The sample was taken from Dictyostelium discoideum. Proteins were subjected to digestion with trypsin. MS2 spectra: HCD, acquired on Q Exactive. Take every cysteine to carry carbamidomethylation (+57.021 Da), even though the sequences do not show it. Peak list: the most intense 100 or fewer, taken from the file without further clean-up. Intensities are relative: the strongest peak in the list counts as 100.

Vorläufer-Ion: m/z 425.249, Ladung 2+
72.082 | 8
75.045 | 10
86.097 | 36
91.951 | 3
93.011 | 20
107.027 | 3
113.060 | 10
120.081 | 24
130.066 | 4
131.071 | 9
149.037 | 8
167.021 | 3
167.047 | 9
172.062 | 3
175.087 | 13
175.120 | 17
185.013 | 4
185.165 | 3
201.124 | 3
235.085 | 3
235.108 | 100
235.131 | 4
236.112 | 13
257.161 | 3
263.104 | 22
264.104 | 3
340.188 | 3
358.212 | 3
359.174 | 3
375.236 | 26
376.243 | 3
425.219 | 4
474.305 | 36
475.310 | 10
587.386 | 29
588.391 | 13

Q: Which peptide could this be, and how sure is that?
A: DFLVTVR
Confidence in the match: very likely

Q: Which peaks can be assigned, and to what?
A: 72.08 = imm V | 86.10 = imm L/I | 120.08 = imm F | 175.12 = y1 | 201.12 = int. VT | 235.11 = a2 | 236.11 = a2 isotope | 257.16 = y2-NH3 | 263.10 = b2 | 358.21 = y3-NH3 | 375.24 = y3 | 376.24 = y3 isotope | 474.31 = y4 | 475.31 = y4 isotope | 587.39 = y5 | 588.39 = y5 isotope

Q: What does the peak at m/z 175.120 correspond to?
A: It is y1 at m/z 175.120: the last residue (R), charge 1+.

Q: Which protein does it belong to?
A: Large ribosomal subunit protein eL38 (rpl38, Q55GJ7), residues 10 to 16.

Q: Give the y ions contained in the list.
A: y1, y3, y4 and y5.